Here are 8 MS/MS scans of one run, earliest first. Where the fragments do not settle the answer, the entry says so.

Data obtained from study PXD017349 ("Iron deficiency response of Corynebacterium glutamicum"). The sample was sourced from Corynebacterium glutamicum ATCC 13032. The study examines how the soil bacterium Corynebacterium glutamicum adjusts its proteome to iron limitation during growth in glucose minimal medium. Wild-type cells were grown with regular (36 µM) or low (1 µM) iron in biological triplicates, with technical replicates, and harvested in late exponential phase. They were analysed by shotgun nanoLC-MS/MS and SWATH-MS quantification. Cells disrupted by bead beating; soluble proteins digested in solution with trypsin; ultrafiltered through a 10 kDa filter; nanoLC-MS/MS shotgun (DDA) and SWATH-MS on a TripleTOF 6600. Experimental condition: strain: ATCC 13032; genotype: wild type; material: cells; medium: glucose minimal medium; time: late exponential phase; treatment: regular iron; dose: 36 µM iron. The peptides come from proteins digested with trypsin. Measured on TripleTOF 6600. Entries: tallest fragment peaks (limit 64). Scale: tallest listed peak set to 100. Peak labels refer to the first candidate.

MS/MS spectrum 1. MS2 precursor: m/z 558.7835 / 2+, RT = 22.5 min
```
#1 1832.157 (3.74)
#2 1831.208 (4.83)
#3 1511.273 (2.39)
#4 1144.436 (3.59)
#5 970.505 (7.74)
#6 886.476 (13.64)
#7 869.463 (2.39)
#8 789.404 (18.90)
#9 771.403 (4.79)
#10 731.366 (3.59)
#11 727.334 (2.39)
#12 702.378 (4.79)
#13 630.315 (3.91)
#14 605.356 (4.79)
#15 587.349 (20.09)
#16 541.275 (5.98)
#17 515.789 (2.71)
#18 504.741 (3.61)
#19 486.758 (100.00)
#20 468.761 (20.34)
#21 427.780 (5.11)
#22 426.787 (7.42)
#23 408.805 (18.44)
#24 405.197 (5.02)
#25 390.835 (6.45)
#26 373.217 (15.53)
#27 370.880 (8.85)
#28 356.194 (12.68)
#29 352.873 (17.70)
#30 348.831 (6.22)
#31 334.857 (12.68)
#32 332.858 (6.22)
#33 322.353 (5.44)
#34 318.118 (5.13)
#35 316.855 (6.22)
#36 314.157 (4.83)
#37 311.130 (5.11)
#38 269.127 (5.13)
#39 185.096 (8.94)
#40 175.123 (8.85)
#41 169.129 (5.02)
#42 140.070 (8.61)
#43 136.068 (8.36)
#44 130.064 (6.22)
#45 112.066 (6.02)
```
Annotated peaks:
y3: 373.217
y5: 587.349
y6: 702.378
y7: 789.404
y8: 886.476
y3-NH3: 356.194
y7-H2O: 771.403
Rank 1: ETPSDTLPTR (confidence 90%)
Monoisotopic mass: 1115.5459 Da | Cleavages seen: 5 of 9 | From protein: Lhr-like helicases (Cgl0846, Q8NS36) | Organism: Corynebacterium glutamicum

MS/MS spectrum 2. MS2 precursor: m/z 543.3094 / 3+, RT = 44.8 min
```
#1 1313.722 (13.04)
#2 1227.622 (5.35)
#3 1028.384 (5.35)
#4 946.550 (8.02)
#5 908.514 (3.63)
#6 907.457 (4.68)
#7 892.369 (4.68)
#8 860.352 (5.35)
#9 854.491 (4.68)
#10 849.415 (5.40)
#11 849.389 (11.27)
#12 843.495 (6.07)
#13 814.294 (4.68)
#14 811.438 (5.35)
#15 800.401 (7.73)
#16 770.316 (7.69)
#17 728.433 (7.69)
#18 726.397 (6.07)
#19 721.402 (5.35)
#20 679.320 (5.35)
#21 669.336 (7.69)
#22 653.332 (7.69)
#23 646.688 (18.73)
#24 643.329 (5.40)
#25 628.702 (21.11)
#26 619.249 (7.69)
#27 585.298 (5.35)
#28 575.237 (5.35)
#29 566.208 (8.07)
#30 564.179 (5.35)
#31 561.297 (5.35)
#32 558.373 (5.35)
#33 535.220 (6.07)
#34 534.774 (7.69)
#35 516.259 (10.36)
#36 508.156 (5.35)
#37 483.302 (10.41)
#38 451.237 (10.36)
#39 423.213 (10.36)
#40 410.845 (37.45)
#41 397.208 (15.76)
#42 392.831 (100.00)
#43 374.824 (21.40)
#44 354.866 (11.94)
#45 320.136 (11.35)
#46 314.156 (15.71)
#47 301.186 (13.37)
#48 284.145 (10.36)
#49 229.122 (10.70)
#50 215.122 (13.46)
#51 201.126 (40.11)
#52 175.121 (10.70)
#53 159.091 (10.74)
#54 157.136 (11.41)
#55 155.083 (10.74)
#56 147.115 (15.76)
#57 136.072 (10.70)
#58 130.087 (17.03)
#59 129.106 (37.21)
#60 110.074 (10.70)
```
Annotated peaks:
y1: 147.115
y9: 946.550
b2: 229.122
y1-NH3: 130.087
a2: 201.126
Rank 1: DIDLPKPGPHQALVK (confidence 60%)

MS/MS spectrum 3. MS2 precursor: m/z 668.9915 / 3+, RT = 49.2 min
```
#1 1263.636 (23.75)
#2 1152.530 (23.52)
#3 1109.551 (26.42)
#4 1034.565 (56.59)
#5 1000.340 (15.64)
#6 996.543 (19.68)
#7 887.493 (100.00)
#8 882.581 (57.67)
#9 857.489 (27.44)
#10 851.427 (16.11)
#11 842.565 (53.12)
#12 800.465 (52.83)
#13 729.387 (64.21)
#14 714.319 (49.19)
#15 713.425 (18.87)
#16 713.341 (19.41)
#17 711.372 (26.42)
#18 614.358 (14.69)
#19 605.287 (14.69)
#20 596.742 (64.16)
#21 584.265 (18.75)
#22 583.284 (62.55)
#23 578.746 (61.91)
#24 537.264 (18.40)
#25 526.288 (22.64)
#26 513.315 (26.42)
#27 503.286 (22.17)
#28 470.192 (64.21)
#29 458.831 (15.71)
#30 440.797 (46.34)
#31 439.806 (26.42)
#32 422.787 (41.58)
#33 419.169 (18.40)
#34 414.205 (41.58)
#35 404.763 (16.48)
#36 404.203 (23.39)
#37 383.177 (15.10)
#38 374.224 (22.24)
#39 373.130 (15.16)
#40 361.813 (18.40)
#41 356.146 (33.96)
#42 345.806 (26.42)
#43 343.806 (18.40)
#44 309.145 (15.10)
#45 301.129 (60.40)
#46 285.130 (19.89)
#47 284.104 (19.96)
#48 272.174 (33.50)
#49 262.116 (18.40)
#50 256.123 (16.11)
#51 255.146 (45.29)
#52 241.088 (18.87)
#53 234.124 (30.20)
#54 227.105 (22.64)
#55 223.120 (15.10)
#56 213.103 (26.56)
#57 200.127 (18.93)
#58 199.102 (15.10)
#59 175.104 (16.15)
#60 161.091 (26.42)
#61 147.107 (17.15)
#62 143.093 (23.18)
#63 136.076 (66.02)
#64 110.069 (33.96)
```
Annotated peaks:
y4: 503.286
y6: 729.387
b2: 301.129
b6: 714.319
y6-H2O: 711.372
imm H: 110.069
imm Y: 136.076
Rank 1: YHLGDQYQGTIPEENIK (confidence 90%)
Monoisotopic mass: 2003.9589 Da | Cleavages seen: 4 of 16 | From protein: Signal peptidase I (Cgl2034, Q8NNZ3) | Organism: Corynebacterium glutamicum

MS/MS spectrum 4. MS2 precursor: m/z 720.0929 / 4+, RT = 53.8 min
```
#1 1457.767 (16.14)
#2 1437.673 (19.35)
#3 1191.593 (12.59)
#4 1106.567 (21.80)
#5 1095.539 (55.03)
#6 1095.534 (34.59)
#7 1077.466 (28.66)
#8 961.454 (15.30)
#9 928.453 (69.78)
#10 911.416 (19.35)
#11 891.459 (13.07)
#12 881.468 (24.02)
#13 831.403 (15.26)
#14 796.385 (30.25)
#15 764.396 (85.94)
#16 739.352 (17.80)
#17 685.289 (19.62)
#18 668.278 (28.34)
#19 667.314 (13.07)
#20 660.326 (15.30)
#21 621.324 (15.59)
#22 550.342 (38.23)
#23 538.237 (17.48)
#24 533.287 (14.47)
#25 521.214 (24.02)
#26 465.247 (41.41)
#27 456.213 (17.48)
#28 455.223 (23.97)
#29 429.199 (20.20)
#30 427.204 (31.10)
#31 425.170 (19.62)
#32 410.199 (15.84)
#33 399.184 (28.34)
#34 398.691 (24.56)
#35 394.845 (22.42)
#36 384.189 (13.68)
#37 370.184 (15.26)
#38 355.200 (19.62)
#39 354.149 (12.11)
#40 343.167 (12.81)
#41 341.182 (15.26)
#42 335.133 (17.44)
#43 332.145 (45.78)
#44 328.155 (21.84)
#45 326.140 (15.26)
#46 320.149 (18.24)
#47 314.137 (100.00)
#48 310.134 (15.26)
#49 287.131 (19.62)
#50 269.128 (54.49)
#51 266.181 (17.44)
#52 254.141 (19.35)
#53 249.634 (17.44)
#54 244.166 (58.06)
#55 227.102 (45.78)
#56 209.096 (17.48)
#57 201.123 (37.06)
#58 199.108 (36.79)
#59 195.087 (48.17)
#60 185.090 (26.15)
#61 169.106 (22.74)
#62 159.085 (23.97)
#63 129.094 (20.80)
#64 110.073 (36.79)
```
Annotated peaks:
y2: 244.166
y5: 660.326
y7: 831.403
y8: 928.453
b2: 195.087
b3: 332.145
b4: 429.199
b7: 739.352
b7++: 370.184
b8: 796.385
b8++: 398.691
b11: 1095.534
b14: 1437.673
b18++: 911.416
y3-H2O: 355.200
y8-NH3++: 456.213
b3-H2O: 314.137
b9-H2O: 891.459
b12-NH3: 1191.593
int(TGQP): 384.189
int(PPVNG): 465.247
int(PGNWTE): 685.289
imm H: 110.073
Rank 1: HGHPPVNGLADINDPETGQPGNWTEPK (confidence 90%)
Monoisotopic mass: 2876.3478 Da | Cleavages seen: 12 of 26 | From protein: Glycine--tRNA ligase (glyQS, Q8NNC6) | Organism: Corynebacterium glutamicum

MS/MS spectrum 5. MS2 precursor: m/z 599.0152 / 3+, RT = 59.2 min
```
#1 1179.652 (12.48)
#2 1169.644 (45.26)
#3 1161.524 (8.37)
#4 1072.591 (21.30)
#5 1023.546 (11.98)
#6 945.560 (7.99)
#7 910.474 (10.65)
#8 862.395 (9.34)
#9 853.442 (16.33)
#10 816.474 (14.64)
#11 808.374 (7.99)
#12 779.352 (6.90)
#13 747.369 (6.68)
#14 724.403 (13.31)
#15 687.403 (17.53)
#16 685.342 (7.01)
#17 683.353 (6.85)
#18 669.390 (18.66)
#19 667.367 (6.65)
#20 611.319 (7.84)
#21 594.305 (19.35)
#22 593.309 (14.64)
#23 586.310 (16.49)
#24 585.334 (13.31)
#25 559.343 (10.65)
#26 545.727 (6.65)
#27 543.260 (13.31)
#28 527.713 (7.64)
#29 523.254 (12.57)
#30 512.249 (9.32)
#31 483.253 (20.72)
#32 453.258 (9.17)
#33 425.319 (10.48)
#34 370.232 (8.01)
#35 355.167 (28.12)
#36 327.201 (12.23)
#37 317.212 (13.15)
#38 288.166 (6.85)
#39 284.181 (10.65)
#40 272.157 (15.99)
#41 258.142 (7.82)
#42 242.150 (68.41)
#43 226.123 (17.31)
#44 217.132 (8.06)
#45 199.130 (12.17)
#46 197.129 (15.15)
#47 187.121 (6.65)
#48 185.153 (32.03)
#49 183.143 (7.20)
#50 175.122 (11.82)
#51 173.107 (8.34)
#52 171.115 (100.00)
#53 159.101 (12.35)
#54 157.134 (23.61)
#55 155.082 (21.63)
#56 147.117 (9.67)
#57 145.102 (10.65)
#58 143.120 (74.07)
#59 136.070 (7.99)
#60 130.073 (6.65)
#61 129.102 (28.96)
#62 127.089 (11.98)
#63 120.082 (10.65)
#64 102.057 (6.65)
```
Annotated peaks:
y3: 317.212
y5: 559.343
y6: 687.403
y10: 1072.591
y11: 1169.644
y11++: 585.334
b2: 171.115
b3: 242.150
y1-H2O: 129.102
y6-H2O: 669.390
a2: 143.120
int(PGAEK): 483.253
Rank 1: GLAIVATPGAEKQIEGIK (confidence 90%)
Monoisotopic mass: 1794.0251 Da | Cleavages seen: 7 of 17 | From protein: Large ribosomal subunit protein bL9 (rplI, Q8NLG1) | Organism: Corynebacterium glutamicum

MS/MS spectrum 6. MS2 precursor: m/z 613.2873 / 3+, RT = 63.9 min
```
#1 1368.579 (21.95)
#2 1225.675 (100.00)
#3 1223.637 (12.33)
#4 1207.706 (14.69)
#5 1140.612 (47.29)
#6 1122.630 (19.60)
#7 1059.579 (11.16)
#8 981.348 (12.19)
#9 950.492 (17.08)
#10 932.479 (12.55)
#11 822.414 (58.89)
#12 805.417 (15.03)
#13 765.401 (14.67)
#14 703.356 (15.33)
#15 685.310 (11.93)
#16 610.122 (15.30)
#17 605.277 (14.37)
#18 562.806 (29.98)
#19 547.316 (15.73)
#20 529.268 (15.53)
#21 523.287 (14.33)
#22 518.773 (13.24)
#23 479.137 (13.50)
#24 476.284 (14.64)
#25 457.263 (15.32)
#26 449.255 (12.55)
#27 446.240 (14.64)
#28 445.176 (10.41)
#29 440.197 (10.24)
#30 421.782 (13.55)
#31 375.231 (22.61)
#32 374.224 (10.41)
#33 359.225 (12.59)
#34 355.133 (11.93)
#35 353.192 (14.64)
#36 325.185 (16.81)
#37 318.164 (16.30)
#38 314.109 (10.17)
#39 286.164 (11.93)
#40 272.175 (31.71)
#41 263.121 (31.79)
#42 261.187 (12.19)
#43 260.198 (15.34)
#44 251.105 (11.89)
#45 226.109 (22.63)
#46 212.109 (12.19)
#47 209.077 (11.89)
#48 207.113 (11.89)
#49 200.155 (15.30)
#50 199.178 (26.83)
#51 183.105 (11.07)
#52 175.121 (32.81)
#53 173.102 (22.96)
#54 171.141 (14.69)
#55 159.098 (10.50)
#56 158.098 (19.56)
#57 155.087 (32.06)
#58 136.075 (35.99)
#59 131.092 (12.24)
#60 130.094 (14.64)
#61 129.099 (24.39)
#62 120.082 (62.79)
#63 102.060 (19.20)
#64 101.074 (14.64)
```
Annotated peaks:
y1: 175.121
y3: 375.231
y4: 476.284
y5: 547.316
y7: 765.401
y8: 822.414
y9: 950.492
b4-H2O: 445.176
imm F: 120.082
imm Y: 136.075
Rank 1: EAFDYFDKGSMATISR (confidence 90%)
Monoisotopic mass: 1836.8352 Da | Cleavages seen: 7 of 15 | From protein: NADH:ubiquinone reductase (non-electrogenic) (Cgl1465, Q79VG1) | Organism: Corynebacterium glutamicum

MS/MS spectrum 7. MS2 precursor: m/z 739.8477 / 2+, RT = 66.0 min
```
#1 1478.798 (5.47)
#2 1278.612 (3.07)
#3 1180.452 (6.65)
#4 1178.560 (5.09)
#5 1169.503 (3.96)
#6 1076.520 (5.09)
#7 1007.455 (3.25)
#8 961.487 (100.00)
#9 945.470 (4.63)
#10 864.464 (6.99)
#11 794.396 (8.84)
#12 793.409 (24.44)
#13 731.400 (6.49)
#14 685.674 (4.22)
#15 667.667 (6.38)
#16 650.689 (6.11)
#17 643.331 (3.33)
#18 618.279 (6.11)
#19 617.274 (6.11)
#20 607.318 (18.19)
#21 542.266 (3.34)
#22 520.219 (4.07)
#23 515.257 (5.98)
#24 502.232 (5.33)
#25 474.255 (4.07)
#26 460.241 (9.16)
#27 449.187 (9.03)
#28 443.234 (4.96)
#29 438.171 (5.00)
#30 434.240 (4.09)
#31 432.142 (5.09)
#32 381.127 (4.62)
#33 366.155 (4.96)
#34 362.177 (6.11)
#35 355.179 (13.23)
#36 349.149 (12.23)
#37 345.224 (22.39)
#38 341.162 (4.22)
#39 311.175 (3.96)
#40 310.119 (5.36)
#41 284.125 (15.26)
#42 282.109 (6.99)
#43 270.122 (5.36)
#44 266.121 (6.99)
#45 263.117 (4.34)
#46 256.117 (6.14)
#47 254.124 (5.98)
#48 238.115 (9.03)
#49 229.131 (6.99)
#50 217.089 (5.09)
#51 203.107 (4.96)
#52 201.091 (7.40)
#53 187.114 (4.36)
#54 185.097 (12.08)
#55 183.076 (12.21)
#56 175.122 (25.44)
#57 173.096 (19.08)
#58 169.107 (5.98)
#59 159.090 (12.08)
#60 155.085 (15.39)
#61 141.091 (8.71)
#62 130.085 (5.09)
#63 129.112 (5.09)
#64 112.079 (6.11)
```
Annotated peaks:
y1: 175.122
y3: 345.224
y5: 607.318
y6: 793.409
y8: 961.487
y9: 1076.520
y11: 1278.612
y2-NH3: 229.131
b2-H2O: 183.076
b3-H2O: 284.125
int(PAW): 355.179
int(AWFD): 520.219
int(PAWFD): 617.274
imm W: 159.090
Rank 1: EATTDPAWFDVAR (confidence 99%)
Monoisotopic mass: 1477.6838 Da | Cleavages seen: 7 of 12 | From protein: Exonuclease III (Cgl0671, Q8NSK0) | Organism: Corynebacterium glutamicum

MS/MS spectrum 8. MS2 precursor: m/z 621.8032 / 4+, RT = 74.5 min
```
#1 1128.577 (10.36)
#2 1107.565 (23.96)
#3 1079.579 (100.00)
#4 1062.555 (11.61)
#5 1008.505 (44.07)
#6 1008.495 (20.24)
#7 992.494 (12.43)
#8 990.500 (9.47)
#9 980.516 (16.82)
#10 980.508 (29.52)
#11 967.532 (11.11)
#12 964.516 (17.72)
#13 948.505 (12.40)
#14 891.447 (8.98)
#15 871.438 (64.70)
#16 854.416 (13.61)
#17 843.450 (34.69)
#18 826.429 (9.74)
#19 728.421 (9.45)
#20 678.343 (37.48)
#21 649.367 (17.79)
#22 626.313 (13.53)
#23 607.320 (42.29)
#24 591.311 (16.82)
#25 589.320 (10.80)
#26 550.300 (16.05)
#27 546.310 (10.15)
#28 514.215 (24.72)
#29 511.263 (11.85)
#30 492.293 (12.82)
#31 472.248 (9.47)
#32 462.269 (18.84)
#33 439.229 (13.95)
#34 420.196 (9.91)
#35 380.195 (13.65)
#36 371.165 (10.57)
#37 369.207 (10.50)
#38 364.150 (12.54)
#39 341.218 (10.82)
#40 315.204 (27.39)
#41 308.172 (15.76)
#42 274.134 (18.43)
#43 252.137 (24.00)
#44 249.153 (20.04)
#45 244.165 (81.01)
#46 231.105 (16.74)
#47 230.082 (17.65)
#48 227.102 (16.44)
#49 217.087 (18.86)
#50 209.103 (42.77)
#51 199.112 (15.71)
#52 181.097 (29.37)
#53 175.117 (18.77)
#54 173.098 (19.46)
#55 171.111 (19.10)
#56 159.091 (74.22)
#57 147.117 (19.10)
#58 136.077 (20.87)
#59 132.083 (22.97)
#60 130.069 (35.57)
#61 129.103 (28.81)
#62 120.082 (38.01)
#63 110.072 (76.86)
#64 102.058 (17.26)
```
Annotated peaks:
y2: 244.165
y3: 315.204
y4: 462.269
y5: 591.311
y6: 678.343
b8: 871.438
b9: 1008.505
b10: 1107.565
y1-H2O: 129.103
b8-NH3: 854.416
a9: 980.508
int(SEF): 364.150
int(PTAED): 514.215
imm H: 110.072
imm F: 120.082
imm W: 159.091
Rank 1: DNLARPGFHVPTAEDWSEFAPK (confidence 90%)
Monoisotopic mass: 2483.1870 Da | Cleavages seen: 8 of 21 | From protein: 3-oxoacyl-(Acyl-carrier-protein) synthase (Cgl0836, Q8NS46) | Organism: Corynebacterium glutamicum